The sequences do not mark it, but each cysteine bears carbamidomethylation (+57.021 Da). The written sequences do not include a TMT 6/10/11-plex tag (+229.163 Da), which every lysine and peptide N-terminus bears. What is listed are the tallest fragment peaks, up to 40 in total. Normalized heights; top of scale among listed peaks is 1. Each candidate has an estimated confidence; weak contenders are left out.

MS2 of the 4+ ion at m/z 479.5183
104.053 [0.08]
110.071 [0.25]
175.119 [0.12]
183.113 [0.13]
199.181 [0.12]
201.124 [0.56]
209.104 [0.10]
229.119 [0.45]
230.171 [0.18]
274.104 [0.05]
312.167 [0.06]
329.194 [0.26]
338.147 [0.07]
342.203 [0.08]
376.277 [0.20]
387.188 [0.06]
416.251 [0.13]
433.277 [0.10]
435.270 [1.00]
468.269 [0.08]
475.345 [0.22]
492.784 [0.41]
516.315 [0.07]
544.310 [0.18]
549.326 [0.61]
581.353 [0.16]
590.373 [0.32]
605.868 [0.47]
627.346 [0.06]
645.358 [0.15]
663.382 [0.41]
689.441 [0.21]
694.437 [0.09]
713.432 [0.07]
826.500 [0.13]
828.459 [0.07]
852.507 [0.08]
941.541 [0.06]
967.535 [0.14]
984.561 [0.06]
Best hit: WQTMIEAHVDVK (confident)
Mods: only the fixed ones; Chemical formula: C81[13C]8H141N19[15N]2O23S; Cleavages seen: 8 of 11; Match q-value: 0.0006; Observed mass: 1914.044 Da
Ions assigned: y3 = 590.373 | immonium H = 110.071 | y2 = 475.345 | y4 = 689.441 | y1 = 376.277 | b2 = 544.310 | intact tag = 230.171 | b3 = 645.358 | y5 = 826.500 | b1 = 416.251 | immonium M = 104.053 | internal EAH = 338.147 | a2 = 516.315 | b3-H2O = 627.346

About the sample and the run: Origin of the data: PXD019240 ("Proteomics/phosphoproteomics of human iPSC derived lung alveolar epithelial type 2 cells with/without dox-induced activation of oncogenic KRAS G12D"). The sample analysed here came from Homo sapiens. Sample conditions: strain: iPSC line with NKX2-1 GFP and SFTPC tdTomato reporters; material: iPSC-derived alveolar epithelial type 2 cells; genotype: doxycycline-inducible KRAS G12D in AAVS1; extract: whole proteome; tmt mix: doxycycline vs vehicle. Protease used: trypsin. Instrument = Q Exactive HF-X. Multiply charged fragments may be listed at their singly charged m/z, since the data were charge-deconvoluted.